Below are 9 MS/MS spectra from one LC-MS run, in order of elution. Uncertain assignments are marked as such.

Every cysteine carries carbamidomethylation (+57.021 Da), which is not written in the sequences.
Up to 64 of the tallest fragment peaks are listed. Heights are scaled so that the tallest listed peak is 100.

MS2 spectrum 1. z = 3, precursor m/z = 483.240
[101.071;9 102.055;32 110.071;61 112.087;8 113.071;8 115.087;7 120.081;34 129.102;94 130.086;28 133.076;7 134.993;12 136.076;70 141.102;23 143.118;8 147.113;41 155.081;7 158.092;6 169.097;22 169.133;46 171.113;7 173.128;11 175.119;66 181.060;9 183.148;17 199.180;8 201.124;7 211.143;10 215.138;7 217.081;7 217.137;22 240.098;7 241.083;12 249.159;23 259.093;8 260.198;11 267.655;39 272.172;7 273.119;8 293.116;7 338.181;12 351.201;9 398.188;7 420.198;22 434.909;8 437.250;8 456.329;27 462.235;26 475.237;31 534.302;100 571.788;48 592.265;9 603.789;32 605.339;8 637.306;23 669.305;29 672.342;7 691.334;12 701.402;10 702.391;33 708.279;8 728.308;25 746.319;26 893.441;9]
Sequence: KEEEETPAPVYR [99%]
Formula: C63H98N16O23; Monoisotopic mass: 1446.6991 Da; Precursor neutral mass: 1446.698 Da
Peak assignments:
  175.119 y1
  338.181 y2
  437.250 y3
  534.302 y4
  267.655 y4²⁺
  605.339 y5
  702.391 y6
  746.319 b6
  637.306 b11²⁺
  158.092 y1-NH3
  728.308 b6-H2O
  102.055 imm(E)
  112.087 imm(R-NH3)
  136.076 imm(Y)

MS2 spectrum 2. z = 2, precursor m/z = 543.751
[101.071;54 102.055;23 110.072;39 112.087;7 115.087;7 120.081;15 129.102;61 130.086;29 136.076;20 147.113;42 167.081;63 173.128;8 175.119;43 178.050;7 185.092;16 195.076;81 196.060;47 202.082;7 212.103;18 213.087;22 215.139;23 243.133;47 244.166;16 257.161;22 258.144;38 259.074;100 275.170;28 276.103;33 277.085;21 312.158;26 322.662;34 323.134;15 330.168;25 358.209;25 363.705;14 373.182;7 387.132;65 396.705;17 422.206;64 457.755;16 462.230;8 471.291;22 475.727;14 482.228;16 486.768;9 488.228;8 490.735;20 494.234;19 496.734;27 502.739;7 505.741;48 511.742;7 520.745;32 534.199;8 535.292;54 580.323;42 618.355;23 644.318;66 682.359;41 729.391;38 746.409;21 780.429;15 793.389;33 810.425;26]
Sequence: EM[Oxidation]QFLM[Oxidation]QK [99%]
Formula: C46H75N11O15S2; Monoisotopic mass: 1085.4886 Da; Precursor neutral mass: 1085.487 Da
Peak assignments:
  147.113 y1
  275.170 y2
  422.206 y3
  535.292 y4
  682.359 y5
  810.425 y6
  277.085 b2
  129.102 y1-H2O
  130.086 y1-NH3
  257.161 y2-H2O
  258.144 y2-NH3
  358.209 y3-CH4SO
  471.291 y4-CH4SO
  793.389 y6-NH3
  213.087 b2-CH4SO
  259.074 b2-H2O
  387.132 b3-H2O
  534.199 b4-H2O
  102.055 a1
  101.071 imm(Q)
  120.081 imm(F)

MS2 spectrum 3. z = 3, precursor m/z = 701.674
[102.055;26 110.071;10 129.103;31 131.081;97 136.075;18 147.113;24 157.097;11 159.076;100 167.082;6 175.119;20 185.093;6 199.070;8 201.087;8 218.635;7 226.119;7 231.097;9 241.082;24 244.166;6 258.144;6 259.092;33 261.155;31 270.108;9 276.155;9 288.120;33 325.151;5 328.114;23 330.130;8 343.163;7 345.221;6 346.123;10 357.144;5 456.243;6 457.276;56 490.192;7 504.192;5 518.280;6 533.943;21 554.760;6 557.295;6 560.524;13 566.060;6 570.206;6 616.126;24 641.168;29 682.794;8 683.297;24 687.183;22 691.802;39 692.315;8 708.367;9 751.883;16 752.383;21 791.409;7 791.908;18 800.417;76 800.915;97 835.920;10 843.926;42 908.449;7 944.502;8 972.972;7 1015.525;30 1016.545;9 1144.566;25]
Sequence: SAEESPSGTLEATEKEPVNK [99%]
Formula: C87H143N23O37; Monoisotopic mass: 2102.0015 Da; Precursor neutral mass: 2102.000 Da
Peak assignments:
  147.113 y1
  261.155 y2
  131.081 y2²⁺
  457.276 y4
  944.502 y8
  708.367 y13²⁺
  751.883 y14²⁺
  800.417 y15²⁺
  843.926 y16²⁺
  908.449 y17²⁺
  972.972 y18²⁺
  159.076 b2
  288.120 b3
  504.192 b5
  129.103 y1-H2O
  791.409 y15-H2O²⁺
  791.908 y15-NH3²⁺
  270.108 b3-H2O
  157.097 int. SP-CO
  167.082 int. SP-H2O
  185.093 int. SP
  201.087 int. AE
  231.097 int. TE
  241.082 int. EE-H2O
  258.144 int. EK
  259.092 int. EE
  328.114 int. EES-H2O
  330.130 int. AEE
  343.163 int. PSGT
  346.123 int. EES
  456.243 int. PSGTL
  102.055 imm(E)
  752.383 y14²⁺ M+1
  800.915 y15²⁺ M+1

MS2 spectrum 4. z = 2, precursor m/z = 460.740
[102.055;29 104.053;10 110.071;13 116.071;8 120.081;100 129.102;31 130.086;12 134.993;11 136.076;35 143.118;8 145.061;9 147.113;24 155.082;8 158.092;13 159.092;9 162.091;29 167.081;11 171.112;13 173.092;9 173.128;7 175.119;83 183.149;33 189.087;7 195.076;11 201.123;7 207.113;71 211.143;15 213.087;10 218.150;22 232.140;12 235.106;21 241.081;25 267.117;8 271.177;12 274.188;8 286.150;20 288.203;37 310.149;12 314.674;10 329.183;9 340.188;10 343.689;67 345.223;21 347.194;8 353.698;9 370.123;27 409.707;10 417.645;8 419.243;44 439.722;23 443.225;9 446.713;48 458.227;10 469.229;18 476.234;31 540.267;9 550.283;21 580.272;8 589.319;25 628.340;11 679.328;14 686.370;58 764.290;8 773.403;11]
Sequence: FSPIEEAK [99%]
Formula: C42H65N9O14; Monoisotopic mass: 919.4651 Da; Precursor neutral mass: 919.465 Da
Peak assignments:
  147.113 y1
  218.150 y2
  347.194 y3
  476.234 y4
  589.319 y5
  686.370 y6
  343.689 y6²⁺
  773.403 y7
  235.106 b2
  129.102 y1-H2O
  130.086 y1-NH3
  201.123 y2-NH3
  329.183 y3-H2O
  458.227 y4-H2O
  207.113 a2
  340.188 int. PIE
  469.229 int. PIEE
  540.267 int. PIEEA
  102.055 imm(E)
  120.081 imm(F)

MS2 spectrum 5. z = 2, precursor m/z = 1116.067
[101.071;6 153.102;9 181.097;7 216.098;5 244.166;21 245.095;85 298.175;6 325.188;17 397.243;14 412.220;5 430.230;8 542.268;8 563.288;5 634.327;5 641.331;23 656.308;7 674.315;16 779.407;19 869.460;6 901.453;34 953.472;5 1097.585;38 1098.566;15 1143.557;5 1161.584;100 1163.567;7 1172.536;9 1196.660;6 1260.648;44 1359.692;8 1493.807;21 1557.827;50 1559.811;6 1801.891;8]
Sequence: LTQSPM[Oxidation]PTVVPETTVAM[Oxidation]ATPK [90%]
Formula: C96H163N23O33S2; Monoisotopic mass: 2230.1225 Da; Precursor neutral mass: 2230.119 Da
Peak assignments:
  244.166 y2
  563.288 y5
  634.327 y6
  1161.584 y11
  1260.648 y12
  1359.692 y13
  1557.827 y15
  779.407 y15²⁺
  1801.891 y17
  901.453 y17²⁺
  430.230 b4
  674.315 b6
  1097.585 y11-CH4SO
  1143.557 y11-H2O
  869.460 y17-CH4SO²⁺
  325.188 b3-H2O
  412.220 b4-H2O
  656.308 b6-H2O
  953.472 b9-H2O
  216.098 int. QS
  245.095 int. PM[Oxidation]
  298.175 int. PTV
  397.243 int. PTVV
  542.268 int. PM[Oxidation]PTV
  641.331 int. PM[Oxidation]PTVV
  101.071 imm(Q)

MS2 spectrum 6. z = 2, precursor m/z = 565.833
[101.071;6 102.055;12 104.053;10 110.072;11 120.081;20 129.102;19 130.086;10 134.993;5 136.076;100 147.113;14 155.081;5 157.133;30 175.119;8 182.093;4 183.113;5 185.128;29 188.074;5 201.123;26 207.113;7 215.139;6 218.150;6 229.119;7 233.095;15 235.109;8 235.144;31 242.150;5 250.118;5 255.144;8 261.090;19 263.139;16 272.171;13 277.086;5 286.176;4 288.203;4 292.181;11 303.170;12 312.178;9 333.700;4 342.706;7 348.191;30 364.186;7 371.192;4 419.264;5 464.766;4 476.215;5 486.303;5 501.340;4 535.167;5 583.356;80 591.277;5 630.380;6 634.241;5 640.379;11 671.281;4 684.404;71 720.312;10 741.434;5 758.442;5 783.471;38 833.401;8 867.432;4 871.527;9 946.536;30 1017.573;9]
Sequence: LAYVTPTIPR [99%]
Formula: C53H87N13O14; Monoisotopic mass: 1129.6495 Da; Precursor neutral mass: 1129.651 Da
Peak assignments:
  175.119 y1
  272.171 y2
  486.303 y4
  583.356 y5
  292.181 y5²⁺
  684.404 y6
  342.706 y6²⁺
  783.471 y7
  946.536 y8
  1017.573 y9
  185.128 b2
  348.191 b3
  255.144 y2-NH3
  333.700 y6-H2O²⁺
  464.766 y8-H2O²⁺
  157.133 a2
  183.113 int. VT-H2O
  201.123 int. VT
  207.113 int. AY-CO
  215.139 int. TI
  235.109 int. AY
  235.144 int. YV-CO
  263.139 int. YV
  364.186 int. YVT
  136.076 imm(Y)
Likely co-fragmented peptide: M[Oxidation]EEEVLLLEDQNSK (3+, m/z 564.94): y1 147.113, b2 277.086, b4 535.167, y5 591.277, b5 634.241, y6 720.312, y7 833.401

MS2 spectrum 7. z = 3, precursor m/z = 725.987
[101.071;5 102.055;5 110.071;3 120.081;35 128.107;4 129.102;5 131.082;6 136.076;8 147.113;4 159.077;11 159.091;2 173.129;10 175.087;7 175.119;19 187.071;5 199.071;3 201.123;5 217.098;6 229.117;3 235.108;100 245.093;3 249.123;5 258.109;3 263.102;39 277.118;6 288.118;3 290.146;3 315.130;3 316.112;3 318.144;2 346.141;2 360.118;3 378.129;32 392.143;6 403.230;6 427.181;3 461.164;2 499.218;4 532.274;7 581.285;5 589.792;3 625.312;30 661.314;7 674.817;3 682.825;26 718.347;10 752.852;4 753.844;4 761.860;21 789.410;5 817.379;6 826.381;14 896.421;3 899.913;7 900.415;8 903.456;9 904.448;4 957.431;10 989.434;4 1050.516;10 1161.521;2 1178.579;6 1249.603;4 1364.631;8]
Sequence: not identified
Precursor neutral mass: 2174.939 Da

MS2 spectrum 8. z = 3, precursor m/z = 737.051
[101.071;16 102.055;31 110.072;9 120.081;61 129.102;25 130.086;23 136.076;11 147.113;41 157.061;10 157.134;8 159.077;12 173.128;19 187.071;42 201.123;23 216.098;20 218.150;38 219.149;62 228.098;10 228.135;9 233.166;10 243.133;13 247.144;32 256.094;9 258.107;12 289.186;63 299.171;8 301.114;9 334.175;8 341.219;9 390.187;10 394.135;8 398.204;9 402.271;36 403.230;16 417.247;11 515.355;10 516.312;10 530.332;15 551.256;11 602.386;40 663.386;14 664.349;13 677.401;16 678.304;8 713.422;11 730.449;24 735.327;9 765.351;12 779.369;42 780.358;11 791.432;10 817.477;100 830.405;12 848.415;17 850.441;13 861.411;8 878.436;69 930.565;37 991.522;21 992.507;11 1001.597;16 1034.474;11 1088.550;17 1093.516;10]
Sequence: VFSSEQGLGESSALSQSIIAAK [99%]
Formula: C95H157N25O35; Monoisotopic mass: 2208.1274 Da; Precursor neutral mass: 2208.131 Da
Peak assignments:
  147.113 y1
  218.150 y2
  289.186 y3
  402.271 y4
  515.355 y5
  602.386 y6
  730.449 y7
  817.477 y8
  930.565 y9
  1001.597 y10
  247.144 b2
  334.175 b3
  678.304 b6
  735.327 b7
  848.415 b8
  1034.474 b10
  129.102 y1-H2O
  130.086 y1-NH3
  201.123 y2-NH3
  713.422 y7-NH3
  830.405 b8-H2O
  219.149 a2
  159.077 int. SA
  187.071 int. GE
  216.098 int. SQ
  228.135 int. GLG
  258.107 int. EQ
  299.171 int. QGL
  101.071 imm(Q)
  102.055 imm(E)
  120.081 imm(F)

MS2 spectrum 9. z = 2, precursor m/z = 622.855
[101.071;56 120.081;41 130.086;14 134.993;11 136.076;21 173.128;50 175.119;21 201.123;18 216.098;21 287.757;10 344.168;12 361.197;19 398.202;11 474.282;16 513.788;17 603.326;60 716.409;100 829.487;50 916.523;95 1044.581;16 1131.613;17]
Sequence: LSQSLLELWR [99%]
Formula: C57H93N15O16; Monoisotopic mass: 1243.6925 Da; Precursor neutral mass: 1243.695 Da
Peak assignments:
  175.119 y1
  361.197 y2
  474.282 y3
  603.326 y4
  716.409 y5
  829.487 y6
  916.523 y7
  1044.581 y8
  1131.613 y9
  201.123 b2
  344.168 y2-NH3
  513.788 y8-H2O²⁺
  398.202 b4-H2O
  173.128 a2
  216.098 int. SQ
  101.071 imm(Q)

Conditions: Species sampled: Mus musculus. Proteins were proteolysed with trypsin. The peptides were measured on Q Exactive HF.